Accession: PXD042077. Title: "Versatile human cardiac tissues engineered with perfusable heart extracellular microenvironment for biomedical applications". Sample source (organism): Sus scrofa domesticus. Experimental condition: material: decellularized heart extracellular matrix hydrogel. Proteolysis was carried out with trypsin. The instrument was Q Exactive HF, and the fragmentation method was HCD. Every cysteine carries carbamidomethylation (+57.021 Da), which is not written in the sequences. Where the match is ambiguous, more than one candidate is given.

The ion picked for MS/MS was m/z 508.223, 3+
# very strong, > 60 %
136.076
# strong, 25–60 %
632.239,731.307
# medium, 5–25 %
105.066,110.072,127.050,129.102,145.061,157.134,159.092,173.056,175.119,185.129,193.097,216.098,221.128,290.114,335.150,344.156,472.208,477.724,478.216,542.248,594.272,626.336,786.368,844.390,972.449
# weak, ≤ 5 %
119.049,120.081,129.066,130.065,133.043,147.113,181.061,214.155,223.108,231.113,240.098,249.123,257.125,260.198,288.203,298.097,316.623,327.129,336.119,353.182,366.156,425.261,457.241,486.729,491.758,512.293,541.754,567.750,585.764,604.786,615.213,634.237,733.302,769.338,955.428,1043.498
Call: DGYSQQIVCHCR - 99%
Modified residues: only the fixed ones
Chemical formula: C61H95N21O21S2
Monoisotopic mass: 1521.6453 Da
Cleavages seen: 9 of 11
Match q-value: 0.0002
Neutral mass: 1521.647 Da
Assignments:
mz,ion
110.072,H immonium
133.043,C(cam) immonium
136.076,Y immonium
145.061,a(2)
173.056,b(2)
175.119,y(1)
216.098,int(SQ)
257.125,int(QQ)
298.097,int(CH)
316.623,y(4)++
335.150,y(2)
336.119,b(3)
344.156,int(SQQ)
366.156,y(5)++
457.241,int(SQQI)
472.208,y(3)
478.216,y(7)-NH3++
486.729,y(7)++
542.248,y(8)-NH3++
594.272,y(9)++
615.213,y(4)-NH3
632.239,y(4)
731.307,y(5)
844.390,y(6)
955.428,y(7)-NH3
972.449,y(7)
Probable co-eluting peptide: KTFTAWCNSHLR/3 at m/z 507.59, with y(2) 288.203, y(3) 425.261, y(4) 512.293, y(5) 626.336, y(6) 786.368